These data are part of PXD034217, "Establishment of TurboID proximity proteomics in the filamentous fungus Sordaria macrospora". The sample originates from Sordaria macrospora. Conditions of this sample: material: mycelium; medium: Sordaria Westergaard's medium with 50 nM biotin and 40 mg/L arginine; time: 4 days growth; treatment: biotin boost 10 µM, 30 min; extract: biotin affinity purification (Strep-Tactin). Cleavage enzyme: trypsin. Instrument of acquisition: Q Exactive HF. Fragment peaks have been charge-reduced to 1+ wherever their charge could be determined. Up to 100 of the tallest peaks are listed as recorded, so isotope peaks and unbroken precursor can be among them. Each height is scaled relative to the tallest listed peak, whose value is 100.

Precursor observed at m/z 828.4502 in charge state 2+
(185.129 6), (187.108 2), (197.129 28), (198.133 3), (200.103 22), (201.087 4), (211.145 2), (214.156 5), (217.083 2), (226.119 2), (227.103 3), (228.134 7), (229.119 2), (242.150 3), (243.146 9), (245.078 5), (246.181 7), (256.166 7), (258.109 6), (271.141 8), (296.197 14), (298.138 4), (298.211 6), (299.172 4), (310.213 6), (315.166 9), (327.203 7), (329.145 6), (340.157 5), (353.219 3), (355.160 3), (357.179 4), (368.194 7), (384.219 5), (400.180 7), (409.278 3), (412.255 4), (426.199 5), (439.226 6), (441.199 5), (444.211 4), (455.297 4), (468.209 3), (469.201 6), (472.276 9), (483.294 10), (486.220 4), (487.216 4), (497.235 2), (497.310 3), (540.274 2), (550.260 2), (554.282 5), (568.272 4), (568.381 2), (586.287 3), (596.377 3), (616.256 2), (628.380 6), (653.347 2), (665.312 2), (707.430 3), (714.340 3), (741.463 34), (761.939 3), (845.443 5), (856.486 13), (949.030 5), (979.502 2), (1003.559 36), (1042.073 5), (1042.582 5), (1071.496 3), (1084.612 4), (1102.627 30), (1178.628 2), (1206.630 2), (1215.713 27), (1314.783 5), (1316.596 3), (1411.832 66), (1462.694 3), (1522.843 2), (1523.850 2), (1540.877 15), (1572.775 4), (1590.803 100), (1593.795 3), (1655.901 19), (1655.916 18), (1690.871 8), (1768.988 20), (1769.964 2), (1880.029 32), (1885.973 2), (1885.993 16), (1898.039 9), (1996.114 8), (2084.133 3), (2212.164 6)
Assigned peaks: 246.181 = y2 +VK | 472.276 = y4 +PE | 628.380 = y5 +R | 741.463 = y6 +L | 856.486 = y7 +D | 1003.559 = y8 +F | 1102.627 = y9 +V | 1215.713 = y10 +L | 1314.783 = y11 +V | 1411.832 = y12 +P | 1540.877 = y13 +E | 245.078 = b2 +DE | 441.199 = b4 +PV | 554.282 = b5 +L | 653.347 = b6 +V | 1084.612 = y9-18 | 1523.850 = y13-17 | 761.939 = y13-18(2+) | 217.083 = a2 | 1655.901 = prec | 310.213 = internal PVL
Possible peptides:
- DEPVLVFDLRPEVK (confidence 0.99)
Molecular formula: C76H122N18O23
Matched intensity: 35%
Cleavages seen: 11 of 13
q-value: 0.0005
Protein's organism: Sordaria macrospora
Measured neutral mass: 1654.886 Da
Residues the ladder does not order: P11-E12, V13-K14